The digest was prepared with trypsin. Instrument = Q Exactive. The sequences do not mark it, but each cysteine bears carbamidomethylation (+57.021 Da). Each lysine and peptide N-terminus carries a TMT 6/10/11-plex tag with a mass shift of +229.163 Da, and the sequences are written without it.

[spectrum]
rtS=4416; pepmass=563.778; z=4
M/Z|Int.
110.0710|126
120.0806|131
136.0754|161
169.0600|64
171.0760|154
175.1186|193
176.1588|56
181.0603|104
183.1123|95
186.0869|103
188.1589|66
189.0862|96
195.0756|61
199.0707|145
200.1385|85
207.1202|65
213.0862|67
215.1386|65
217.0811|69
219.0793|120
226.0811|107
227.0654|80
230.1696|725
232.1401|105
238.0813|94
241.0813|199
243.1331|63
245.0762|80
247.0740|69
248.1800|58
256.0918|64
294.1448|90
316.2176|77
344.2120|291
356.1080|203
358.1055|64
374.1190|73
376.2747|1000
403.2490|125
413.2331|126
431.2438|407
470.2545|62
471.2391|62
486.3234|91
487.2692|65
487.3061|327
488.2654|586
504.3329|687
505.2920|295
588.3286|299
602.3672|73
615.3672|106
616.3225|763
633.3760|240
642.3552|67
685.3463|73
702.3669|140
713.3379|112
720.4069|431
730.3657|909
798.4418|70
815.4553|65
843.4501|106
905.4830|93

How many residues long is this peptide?
16 residues in total.

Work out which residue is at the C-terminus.
Residue: lysine (K).

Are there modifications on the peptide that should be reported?
The answer is no.

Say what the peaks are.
{"y1": 376.2747, "y2": 504.3329, "y3": 633.3760, "y4": 720.4069, "y6": 905.4830, "b1": 344.2120, "b2": 431.2438, "b3": 488.2654, "b4": 616.3225, "b5": 730.3657, "b6": 843.4501, "y2-H2O": 486.3234, "y2-NH3": 487.3061, "y3-H2O": 615.3672, "b2-H2O": 413.2331, "b3-H2O": 470.2545, "b3-NH3": 471.2391, "b5-NH3": 713.3379, "a1": 316.2176, "a2": 403.2490, "a4": 588.3286, "a5": 702.3669, "a6": 815.4553, "GQ internal": 186.0869, "SE-CO internal": 189.0862, "SE-H2O internal": 199.0707, "LE-CO internal": 215.1386, "SE internal": 217.0811, "DM-CO internal": 219.0793, "ED-H2O internal": 227.0654, "LE internal": 243.1331, "ED internal": 245.0762, "DM internal": 247.0740, "EED-H2O internal": 356.1080, "EED internal": 374.1190, "whole tag": 230.1696}

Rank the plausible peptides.
NSGQNLEEDMGQSEQK
Estimated probability: 99%

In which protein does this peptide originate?
GrpE protein homolog 1, mitochondrial (GRPEL1, Q9HAV7), residues 35 to 50.

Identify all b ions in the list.
b1, b2, b3, b4, b5 and b6.